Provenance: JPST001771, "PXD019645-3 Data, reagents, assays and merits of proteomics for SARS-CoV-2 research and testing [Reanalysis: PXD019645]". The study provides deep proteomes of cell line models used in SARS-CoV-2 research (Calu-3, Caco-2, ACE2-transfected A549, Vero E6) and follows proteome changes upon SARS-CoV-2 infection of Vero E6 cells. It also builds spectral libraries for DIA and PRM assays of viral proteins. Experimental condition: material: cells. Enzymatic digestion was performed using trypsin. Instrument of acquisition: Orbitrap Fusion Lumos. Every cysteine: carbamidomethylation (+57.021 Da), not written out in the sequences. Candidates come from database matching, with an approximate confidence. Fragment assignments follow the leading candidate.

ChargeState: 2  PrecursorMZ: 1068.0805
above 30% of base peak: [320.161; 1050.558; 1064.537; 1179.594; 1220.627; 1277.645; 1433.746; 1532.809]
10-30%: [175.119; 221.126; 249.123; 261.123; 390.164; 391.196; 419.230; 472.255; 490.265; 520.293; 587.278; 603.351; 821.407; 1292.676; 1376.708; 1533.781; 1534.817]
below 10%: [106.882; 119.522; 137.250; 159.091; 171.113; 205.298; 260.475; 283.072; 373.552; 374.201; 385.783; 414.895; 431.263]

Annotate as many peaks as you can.
171.113 int. AV, 175.119 y1, 221.126 a2, 249.123 b2, 320.161 b3, 419.230 b4, 472.255 b5-H2O, 490.265 b5, 520.293 y4, 603.351 b6, 821.407 y7, 1064.537 y10, 1220.627 y12, 1277.645 y13, 1376.708 y14, 1433.746 y15, 1532.809 y16

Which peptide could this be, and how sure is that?
TFAVAIVGVGGVGSVTAEMLTR
Match confidence: 99%

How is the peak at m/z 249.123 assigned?
The peak at m/z 249.123 belongs to b2, i.e. the first 2 residues (TF), charge 1+.